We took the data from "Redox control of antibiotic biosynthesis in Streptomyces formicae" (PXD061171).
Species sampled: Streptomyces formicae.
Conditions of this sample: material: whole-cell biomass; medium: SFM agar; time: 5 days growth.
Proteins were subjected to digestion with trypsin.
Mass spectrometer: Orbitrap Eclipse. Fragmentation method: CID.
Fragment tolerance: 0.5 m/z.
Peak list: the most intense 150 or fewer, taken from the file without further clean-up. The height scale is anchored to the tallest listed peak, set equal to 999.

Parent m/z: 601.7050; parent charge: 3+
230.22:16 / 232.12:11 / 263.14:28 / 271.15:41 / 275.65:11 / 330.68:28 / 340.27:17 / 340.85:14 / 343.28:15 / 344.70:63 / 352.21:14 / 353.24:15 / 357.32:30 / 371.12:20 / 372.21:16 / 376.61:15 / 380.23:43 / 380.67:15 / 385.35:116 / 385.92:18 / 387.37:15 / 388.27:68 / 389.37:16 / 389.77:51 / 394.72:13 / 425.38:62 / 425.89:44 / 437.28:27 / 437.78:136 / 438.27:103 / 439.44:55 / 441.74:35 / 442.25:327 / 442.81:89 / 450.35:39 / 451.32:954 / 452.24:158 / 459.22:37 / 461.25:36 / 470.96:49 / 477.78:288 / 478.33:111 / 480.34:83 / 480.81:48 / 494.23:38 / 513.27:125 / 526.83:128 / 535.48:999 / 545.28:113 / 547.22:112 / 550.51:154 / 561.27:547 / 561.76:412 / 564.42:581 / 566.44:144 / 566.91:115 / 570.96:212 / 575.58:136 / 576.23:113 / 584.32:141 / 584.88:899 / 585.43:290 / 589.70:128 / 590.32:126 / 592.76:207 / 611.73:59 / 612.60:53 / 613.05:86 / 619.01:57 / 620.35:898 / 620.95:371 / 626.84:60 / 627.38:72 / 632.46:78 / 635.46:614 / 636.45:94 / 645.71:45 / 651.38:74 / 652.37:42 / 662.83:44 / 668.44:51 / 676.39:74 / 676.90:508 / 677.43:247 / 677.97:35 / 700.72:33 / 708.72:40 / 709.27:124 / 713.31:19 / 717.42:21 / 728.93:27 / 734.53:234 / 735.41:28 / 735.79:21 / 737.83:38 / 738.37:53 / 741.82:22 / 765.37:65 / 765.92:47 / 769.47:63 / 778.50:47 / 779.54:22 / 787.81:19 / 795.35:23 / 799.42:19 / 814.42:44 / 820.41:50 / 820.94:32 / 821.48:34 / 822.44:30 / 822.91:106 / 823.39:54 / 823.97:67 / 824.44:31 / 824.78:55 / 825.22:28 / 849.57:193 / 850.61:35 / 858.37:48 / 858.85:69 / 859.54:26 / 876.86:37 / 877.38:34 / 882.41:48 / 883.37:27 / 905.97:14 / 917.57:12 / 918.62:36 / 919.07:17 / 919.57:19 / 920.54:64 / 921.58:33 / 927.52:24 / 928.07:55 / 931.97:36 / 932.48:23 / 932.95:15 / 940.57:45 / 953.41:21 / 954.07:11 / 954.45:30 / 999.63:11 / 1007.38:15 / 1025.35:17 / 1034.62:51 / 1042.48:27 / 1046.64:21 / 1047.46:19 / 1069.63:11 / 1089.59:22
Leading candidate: [TMTpro]-LTLHNADVALK[TMTpro] (99%)
Error: +1.1 ppm
Intensity explained: 46%
Cleavages seen: 8 of 10
From protein: Putative secreted protease (KY5_3060c, A0A291Q939)
Taxon: Streptomyces formicae
Measured neutral mass: 1802.093 Da
Annotation: 442.25 -> b5++ | 451.32 -> y1 | 452.24 -> y1 M+1 | 477.78 -> b6++ | 535.48 -> b7++ | 564.42 -> y2 | 584.88 -> b8++ | 620.35 -> b9++ | 632.46 -> b3 | 635.46 -> y3 | 636.45 -> y3 M+1 | 676.90 -> b10++ | 734.53 -> y4 | 735.41 -> y4 M+1 | 769.47 -> b4 | 849.57 -> y5 | 850.61 -> y5 M+1 | 920.54 -> y6 | 921.58 -> y6 M+1 | 1034.62 -> y7 | 1069.63 -> b7